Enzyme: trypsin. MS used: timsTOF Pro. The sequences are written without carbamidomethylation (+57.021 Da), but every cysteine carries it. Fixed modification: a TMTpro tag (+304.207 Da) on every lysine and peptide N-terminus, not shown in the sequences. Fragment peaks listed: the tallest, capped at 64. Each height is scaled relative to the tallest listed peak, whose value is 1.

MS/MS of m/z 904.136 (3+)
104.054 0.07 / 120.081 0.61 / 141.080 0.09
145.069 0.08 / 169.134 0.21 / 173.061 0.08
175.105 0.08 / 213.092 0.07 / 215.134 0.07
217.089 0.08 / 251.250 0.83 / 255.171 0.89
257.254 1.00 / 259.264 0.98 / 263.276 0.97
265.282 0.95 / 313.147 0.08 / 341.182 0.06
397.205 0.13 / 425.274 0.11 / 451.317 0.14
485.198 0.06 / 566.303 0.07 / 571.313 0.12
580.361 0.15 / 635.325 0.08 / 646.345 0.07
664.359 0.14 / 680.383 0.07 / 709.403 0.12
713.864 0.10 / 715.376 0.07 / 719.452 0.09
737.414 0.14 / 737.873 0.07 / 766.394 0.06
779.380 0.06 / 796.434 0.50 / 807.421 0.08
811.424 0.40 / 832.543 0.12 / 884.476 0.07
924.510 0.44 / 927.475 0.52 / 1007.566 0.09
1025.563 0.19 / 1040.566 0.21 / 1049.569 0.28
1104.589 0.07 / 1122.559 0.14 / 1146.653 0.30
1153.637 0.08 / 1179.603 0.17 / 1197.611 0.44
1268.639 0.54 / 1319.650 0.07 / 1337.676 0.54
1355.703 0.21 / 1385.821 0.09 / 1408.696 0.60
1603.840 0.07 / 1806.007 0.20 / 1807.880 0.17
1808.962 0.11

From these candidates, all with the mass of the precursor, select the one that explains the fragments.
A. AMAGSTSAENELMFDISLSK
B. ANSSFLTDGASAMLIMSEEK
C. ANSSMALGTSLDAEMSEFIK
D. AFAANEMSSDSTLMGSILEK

Answer: B

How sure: 99%
Annotation: imm. M 104.054 | imm. F 120.081 | y1 451.317 | y2 580.361 | b4-H2O 646.345 | b4 664.359 | y3 709.403 | y4 796.434 | b5 811.424 | b6 924.510 | y5 927.475 | b7 1025.563 | y6 1040.566 | b8-H2O 1122.559 | y7 1153.637 | b9-H2O 1179.603 | b9 1197.611 | b10 1268.639 | b11-H2O 1337.676 | p++ 1355.703 | b12-H2O 1408.696